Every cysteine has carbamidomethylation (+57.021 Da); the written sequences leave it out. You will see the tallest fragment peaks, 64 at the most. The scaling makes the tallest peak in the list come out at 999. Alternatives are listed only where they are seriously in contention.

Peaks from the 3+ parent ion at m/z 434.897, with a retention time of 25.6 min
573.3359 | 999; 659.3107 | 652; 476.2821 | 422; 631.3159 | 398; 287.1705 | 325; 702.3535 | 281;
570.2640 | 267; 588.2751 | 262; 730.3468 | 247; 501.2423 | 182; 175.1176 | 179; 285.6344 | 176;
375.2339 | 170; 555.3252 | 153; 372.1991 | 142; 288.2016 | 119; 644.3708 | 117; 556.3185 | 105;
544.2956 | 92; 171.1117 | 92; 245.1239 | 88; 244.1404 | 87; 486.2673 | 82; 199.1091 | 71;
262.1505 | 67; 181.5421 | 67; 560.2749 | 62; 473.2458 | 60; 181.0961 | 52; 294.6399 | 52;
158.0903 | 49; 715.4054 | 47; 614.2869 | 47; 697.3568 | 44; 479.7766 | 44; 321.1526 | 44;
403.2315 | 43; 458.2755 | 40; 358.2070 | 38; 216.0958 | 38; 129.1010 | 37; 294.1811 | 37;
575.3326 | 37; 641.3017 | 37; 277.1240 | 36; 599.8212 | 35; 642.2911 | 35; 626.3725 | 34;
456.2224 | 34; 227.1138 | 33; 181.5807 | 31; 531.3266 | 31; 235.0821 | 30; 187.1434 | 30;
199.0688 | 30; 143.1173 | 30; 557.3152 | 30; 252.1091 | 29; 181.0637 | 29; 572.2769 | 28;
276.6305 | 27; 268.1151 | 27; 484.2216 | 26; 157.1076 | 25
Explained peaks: 175.1176 (y1) | 262.1505 (y2) | 375.2339 (y3) | 476.2821 (y4) | 573.3359 (y5) | 287.1705 (y5 2+) | 644.3708 (y6) | 715.4054 (y7) | 358.2070 (y7 2+) | 244.1404 (b2) | 372.1991 (b3) | 501.2423 (b4) | 588.2751 (b5) | 294.6399 (b5 2+) | 659.3107 (b6) | 730.3468 (b7) | 157.1076 (y1-H2O) | 158.0903 (y1-NH3) | 245.1239 (y2-NH3) | 458.2755 (y4-H2O) | 555.3252 (y5-H2O) | 227.1138 (b2-NH3) | 570.2640 (b5-H2O) | 285.6344 (b5-H2O 2+) | 641.3017 (b6-H2O) | 321.1526 (b6-H2O 2+) | 473.2458 (a4) | 560.2749 (a5) | 631.3159 (a6) | 702.3535 (a7) | 171.1117 (int PT-CO) | 181.0961 (int PT-H2O) | 199.1091 (int PT) | 216.0958 (int SQ)
Candidate: RSQESAAPTLSR
Match confidence: 99%
Modified residues: none | Formula: C52H91N19O20 | Intensity explained: 82% | Bond coverage: 10 of 11 | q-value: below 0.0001 | Organism: Homo sapiens | Residues the ladder does not order: R1-S2

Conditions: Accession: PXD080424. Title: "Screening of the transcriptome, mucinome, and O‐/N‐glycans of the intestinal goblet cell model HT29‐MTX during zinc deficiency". The specimen is from Homo sapiens. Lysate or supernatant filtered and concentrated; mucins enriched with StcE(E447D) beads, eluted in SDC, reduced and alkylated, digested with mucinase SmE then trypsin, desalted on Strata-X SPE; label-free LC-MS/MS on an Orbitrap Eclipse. Digested with trypsin. MS2 spectra: HCD, acquired on Orbitrap Eclipse.